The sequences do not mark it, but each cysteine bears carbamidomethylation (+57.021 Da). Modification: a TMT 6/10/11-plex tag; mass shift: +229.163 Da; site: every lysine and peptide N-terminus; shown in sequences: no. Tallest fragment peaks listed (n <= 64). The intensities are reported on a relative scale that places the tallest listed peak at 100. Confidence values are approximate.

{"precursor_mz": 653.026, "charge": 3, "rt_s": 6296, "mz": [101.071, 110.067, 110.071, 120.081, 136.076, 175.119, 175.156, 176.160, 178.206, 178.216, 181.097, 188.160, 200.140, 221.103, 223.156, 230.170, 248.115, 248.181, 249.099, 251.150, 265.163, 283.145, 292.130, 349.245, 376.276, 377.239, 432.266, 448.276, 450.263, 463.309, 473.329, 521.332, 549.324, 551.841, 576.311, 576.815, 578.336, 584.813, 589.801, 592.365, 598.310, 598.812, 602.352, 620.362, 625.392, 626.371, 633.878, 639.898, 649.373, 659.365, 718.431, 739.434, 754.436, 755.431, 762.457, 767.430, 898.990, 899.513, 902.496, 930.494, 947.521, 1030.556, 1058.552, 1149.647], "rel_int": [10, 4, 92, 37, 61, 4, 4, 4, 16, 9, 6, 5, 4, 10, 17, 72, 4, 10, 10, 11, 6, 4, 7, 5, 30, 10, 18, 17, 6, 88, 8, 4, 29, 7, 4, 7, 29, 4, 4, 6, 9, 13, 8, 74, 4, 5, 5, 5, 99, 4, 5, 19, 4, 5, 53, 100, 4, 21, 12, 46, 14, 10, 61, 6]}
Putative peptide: FATAFYQHLADSK
Certainty: 0.99
Alternatives: none close
Molecular formula: C86[13C]8H139N19[15N]2O24
Theoretical neutral mass: 1956.0511 Da
Cleavages seen: 12 of 12
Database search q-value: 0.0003
Order taken from the database: none
Labelled peaks: Q immonium at 101.07, H immonium at 110.07, F immonium at 120.08, Y immonium at 136.08, y2-H2O²⁺ at 223.16, tag ion at 230.17, internal HL at 251.15, internal YQ at 292.13, a1 at 349.25, y1 at 376.28, b1 at 377.24, b2 at 448.28, y6²⁺ at 450.26, y2 at 463.31, a3 at 521.33, b3 at 549.32, y3 at 578.34, b8-NH3²⁺ at 589.80, a4 at 592.37, b8²⁺ at 598.31, b8²⁺ M+1 at 598.81, b4-H2O at 602.35, b4 at 620.36, y4 at 649.37, a5 at 739.43, y5 at 762.46, b5 at 767.43, y6 at 899.51, a6 at 902.50, b6 at 930.49, a7 at 1030.56, b7 at 1058.55

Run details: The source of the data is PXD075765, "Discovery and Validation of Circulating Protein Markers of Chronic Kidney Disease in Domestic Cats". The biological material was derived from Felis catus. The study sought serum protein biomarkers for early detection of chronic kidney disease in domestic cats. Serum from cats with chronic kidney disease and healthy control cats was profiled by shotgun proteomics in two independent cohorts. Digestion of the proteins employed trypsin. Recorded on Orbitrap Fusion Lumos.